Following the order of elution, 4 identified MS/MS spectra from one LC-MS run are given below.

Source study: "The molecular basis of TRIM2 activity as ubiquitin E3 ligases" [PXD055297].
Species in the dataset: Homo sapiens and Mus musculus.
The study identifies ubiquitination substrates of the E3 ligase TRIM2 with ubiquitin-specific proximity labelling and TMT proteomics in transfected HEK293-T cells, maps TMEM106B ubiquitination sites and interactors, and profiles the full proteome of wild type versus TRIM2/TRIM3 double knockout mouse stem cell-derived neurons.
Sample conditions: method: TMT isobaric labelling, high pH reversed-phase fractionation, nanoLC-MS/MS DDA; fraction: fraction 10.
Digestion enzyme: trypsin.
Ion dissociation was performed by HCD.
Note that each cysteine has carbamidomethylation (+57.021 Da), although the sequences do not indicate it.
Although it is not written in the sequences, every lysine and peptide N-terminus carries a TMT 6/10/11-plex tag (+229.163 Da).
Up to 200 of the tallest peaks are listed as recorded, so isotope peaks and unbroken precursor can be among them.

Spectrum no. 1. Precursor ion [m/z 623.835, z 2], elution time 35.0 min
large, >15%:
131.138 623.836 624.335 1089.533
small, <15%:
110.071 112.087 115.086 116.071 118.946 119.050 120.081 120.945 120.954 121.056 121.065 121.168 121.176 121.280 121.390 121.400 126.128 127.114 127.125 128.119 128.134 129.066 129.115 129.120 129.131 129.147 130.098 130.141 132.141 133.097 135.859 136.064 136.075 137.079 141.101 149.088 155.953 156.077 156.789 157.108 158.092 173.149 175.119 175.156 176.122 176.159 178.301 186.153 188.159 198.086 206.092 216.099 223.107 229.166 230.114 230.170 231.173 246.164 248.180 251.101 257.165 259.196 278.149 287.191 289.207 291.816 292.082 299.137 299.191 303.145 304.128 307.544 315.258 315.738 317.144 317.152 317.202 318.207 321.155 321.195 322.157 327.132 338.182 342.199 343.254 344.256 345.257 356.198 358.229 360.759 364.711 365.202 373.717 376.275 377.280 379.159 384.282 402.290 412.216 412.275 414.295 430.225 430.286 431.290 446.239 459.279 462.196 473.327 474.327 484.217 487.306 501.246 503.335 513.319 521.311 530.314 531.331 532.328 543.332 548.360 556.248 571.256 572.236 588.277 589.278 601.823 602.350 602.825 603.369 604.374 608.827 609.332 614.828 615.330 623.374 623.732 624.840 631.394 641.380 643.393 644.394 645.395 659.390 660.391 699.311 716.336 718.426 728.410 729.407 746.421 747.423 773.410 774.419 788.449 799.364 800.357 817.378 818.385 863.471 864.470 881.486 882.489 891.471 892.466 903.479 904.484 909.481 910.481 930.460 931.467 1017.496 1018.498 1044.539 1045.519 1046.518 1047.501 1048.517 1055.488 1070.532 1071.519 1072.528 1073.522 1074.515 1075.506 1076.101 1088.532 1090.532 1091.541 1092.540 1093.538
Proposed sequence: SITQSYYR
Probability: 99%
Alternative assignments: n/a
Chemical formula: C53[13C]4H88N13[15N]O17
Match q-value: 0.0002
Fragment assignments:
y1: 175.119
y2: 338.182
y3: 501.246
y4: 588.277
y5: 716.336
y6: 817.378
y7: 930.460
b1: 317.202
b2: 430.286
b3: 531.331
b4: 659.390
b5: 746.421
b6: 909.481
y1-18: 157.108
y1-17: 158.092
y2-17: 321.155
y3-17: 484.217
y4-17: 571.256
y5-17: 699.311
y6-18: 799.364
y6-17: 800.357
b2-18: 412.275
b3-18: 513.319
b4-18: 641.380
b5-18: 728.410
b6-18: 891.471
a1: 289.207
a2: 402.290
a3: 503.335
a4: 631.394
a5: 718.426
a6: 881.486
parent-18^2: 614.828
parent^2: 623.836
int. QS-18: 198.086
int. QS: 216.099
int. SY-28: 223.107
int. TQ: 230.114
int. SY: 251.101
int. YY-28: 299.137
int. TQS: 317.144
int. YY: 327.132
int. QSY: 379.159
imm. R-17: 112.087
imm. R: 129.115
imm. Y: 136.075
tag ion: 230.170
reporter ion: 126.128
reporter ion: 127.125
reporter ion: 128.134
reporter ion: 129.131
reporter ion: 130.141
reporter ion: 131.138
reporter ion isotope: 132.141
imm. Y isotope: 137.079
y1 isotope: 176.122
tag ion isotope: 231.173
b1 isotope: 318.207
y2-17 isotope: 322.157
b2 isotope: 431.290
y4 isotope: 589.278
parent-18^2 isotope: 615.330
parent^2 isotope: 624.335
parent^2 2nd isotope: 624.840
b4 isotope: 660.391
b5-18 isotope: 729.407
b5 isotope: 747.423
y6 isotope: 818.385
a6 isotope: 882.489
b6 isotope: 910.481
y7 isotope: 931.467

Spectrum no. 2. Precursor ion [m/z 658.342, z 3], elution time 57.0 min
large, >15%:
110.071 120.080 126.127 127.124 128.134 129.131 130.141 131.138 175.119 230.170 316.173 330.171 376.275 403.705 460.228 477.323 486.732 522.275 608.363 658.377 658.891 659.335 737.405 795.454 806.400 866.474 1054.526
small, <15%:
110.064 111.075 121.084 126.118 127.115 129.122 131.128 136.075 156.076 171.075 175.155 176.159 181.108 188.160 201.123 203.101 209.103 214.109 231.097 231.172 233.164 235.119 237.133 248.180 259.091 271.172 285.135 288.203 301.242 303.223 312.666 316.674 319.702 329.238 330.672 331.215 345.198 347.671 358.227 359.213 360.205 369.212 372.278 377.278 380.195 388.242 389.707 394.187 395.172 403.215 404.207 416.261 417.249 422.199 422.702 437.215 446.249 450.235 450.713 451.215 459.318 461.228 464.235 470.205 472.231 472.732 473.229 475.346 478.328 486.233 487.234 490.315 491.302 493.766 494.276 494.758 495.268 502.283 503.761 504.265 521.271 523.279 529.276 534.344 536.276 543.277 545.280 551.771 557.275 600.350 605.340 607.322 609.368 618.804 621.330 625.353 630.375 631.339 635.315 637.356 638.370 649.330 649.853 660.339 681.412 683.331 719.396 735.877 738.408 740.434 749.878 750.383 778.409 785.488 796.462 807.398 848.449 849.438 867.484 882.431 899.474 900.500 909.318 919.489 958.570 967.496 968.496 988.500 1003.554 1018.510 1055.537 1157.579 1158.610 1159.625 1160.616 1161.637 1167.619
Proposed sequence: EYHFISTEEMTK
Probability: 99%
Alternative assignments: n/a
Chemical formula: C83[13C]8H139N17[15N]2O27S
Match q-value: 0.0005
Fragment assignments:
y1: 376.275
y2: 477.323
y3: 608.363
y4: 737.405
y6: 967.496
y7: 1054.526
y8: 1167.619
b1: 359.213
b2: 522.275
b3^2: 330.171
b4: 806.400
b4^2: 403.705
b5: 919.489
b6^2: 503.761
b8^2: 618.804
b9^2: 683.331
y4-18: 719.396
y4-18^2: 360.205
y9-17^2: 649.330
b6-18: 988.500
b6-18^2: 494.758
b7-18^2: 545.280
a1: 331.215
a2: 494.276
a3: 631.339
a4: 778.409
int. IS: 201.123
int. TE-28: 203.101
int. TE: 231.097
int. EE: 259.091
int. HF: 285.135
imm. H: 110.071
imm. F: 120.080
imm. Y: 136.075
tag ion: 230.170
reporter ion: 126.118
reporter ion: 126.127
reporter ion: 127.124
reporter ion: 128.134
reporter ion: 129.131
reporter ion: 130.141
reporter ion: 131.138
imm. H isotope: 111.075
imm. F isotope: 121.084
tag ion isotope: 231.172
b3^2 isotope: 330.672
y1 isotope: 377.278
b4^2 isotope: 404.207
y2 isotope: 478.328
b6^2 isotope: 504.265
b2 isotope: 523.279
y3 isotope: 609.368
y4 isotope: 738.408
b4 isotope: 807.398
y6 isotope: 968.496
y7 isotope: 1055.537

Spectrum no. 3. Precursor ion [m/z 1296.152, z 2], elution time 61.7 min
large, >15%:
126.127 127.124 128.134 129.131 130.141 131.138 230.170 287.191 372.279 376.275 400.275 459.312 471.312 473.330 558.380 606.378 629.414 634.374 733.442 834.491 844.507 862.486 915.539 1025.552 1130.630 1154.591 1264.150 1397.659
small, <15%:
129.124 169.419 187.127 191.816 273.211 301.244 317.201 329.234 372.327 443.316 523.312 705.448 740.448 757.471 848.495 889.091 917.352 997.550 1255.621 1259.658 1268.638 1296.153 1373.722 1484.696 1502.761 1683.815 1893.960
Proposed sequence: GLAYVEYENESQASQAVM[Oxidation]K
Probability: 99%
Alternative assignments: n/a
Chemical formula: C107[13C]8H181N25[15N]2O38S
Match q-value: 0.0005
Fragment assignments:
y1: 376.275
y2: 523.312
b1: 287.191
b2: 400.275
b3: 471.312
b4: 634.374
b5: 733.442
b6: 862.486
b7: 1025.552
b8: 1154.591
b9: 1268.638
b11: 1484.696
b13: 1683.815
y2-64: 459.312
y3-64: 558.380
y4-64: 629.414
y5-64: 757.471
y6-64: 844.507
y7-64: 915.539
y9-64: 1130.630
y11-64: 1373.722
y12-64: 1502.761
a2: 372.279
a3: 443.316
a4: 606.378
a5: 705.448
a6: 834.491
a7: 997.550
parent-64^2: 1264.150
parent^2: 1296.153
tag ion: 230.170
reporter ion: 126.127
reporter ion: 127.124
reporter ion: 128.134
reporter ion: 129.131
reporter ion: 130.141
reporter ion: 131.138

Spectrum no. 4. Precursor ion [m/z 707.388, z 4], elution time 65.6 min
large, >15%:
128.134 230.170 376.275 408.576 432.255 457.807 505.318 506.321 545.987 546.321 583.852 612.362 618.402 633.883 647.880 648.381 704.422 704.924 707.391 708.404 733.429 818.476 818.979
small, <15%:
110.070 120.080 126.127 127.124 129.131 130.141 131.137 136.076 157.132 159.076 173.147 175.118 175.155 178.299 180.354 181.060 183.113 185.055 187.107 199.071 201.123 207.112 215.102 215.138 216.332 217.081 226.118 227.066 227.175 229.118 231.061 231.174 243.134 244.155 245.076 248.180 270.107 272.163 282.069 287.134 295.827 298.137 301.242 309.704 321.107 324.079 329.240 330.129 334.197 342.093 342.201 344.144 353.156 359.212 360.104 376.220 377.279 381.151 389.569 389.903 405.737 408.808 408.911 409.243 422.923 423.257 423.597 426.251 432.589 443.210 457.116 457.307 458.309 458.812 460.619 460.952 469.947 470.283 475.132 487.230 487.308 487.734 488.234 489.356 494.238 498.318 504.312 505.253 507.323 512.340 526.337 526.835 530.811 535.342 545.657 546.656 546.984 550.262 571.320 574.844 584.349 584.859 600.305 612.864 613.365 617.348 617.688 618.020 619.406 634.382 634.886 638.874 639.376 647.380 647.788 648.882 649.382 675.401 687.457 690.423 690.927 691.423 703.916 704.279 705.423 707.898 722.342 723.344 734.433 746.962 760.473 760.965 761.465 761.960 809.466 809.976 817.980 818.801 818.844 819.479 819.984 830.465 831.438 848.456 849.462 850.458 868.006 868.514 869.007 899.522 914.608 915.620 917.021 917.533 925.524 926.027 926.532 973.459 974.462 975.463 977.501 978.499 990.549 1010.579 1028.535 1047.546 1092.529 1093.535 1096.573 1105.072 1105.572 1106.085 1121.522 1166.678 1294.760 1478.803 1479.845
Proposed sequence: VKLDHDGAILDVDEDDIEK
Probability: 99%
Alternative assignments: n/a
Chemical formula: C115[13C]12H207N26[15N]3O42
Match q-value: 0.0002
Fragment assignments:
y1: 376.275
y2: 505.318
y3: 618.402
y3^2: 309.704
y4: 733.429
y5: 848.456
y6: 977.501
y7: 1092.529
b1: 329.240
b4: 914.608
b4^2: 457.807
b5^2: 526.337
b6^2: 583.852
b6^3: 389.569
b7^2: 612.362
b7^3: 408.576
b8: 1294.760
b8^2: 647.880
b8^3: 432.255
b9^2: 704.422
b9^3: 469.947
b10^2: 760.965
b11^2: 818.476
b11^3: 545.987
b12^2: 868.006
b13^2: 925.524
b13^3: 617.348
b16^2: 1105.072
y2-18: 487.308
y2-18^2: 244.155
b6-18^2: 574.844
b8-18^2: 638.874
b11-18^2: 809.466
a1: 301.242
parent^4: 707.391
int. DV-28: 187.107
int. LD-28: 201.123
int. DV: 215.102
int. IE-28: 215.138
int. DE-28: 217.081
int. DE-18: 227.066
int. IL: 227.175
int. LD: 229.118
int. DD: 231.061
int. IE: 243.134
int. DE: 245.076
int. DVD: 330.129
int. DED-18: 342.093
int. ILD: 342.201
int. VDE: 344.144
int. DED: 360.104
int. HDGA: 381.151
int. DEDD: 475.132
imm. H: 110.070
tag ion: 230.170
reporter ion: 126.127
reporter ion: 127.124
reporter ion: 128.134
reporter ion: 129.131
reporter ion: 130.141
reporter ion: 131.137
tag ion isotope: 231.174
y1 isotope: 377.279
b6^3 isotope: 389.903
b7^3 isotope: 408.911
b7^3 2nd isotope: 409.243
b8^3 isotope: 432.589
b4^2 isotope: 458.309
b4^2 2nd isotope: 458.812
b9^3 isotope: 470.283
y2 isotope: 506.321
y2 2nd isotope: 507.323
b5^2 isotope: 526.835
b11^3 isotope: 546.321
b11^3 2nd isotope: 546.656
b6^2 isotope: 584.349
b7^2 isotope: 612.864
b7^2 2nd isotope: 613.365
b13^3 isotope: 617.688
b13^3 2nd isotope: 618.020
y3 isotope: 619.406
b8-18^2 isotope: 639.376
b8^2 isotope: 648.381
b8^2 2nd isotope: 648.882
b8^2 3rd isotope: 649.382
b9^2 isotope: 704.924
b9^2 2nd isotope: 705.423
y4 isotope: 734.433
b10^2 isotope: 761.465
b10^2 2nd isotope: 761.960
b11^2 isotope: 818.979
b11^2 2nd isotope: 819.479
b11^2 3rd isotope: 819.984
y5 isotope: 849.462
b12^2 isotope: 868.514
b13^2 isotope: 926.027
b13^2 2nd isotope: 926.532
y6 isotope: 978.499
y7 isotope: 1093.535
b16^2 isotope: 1105.572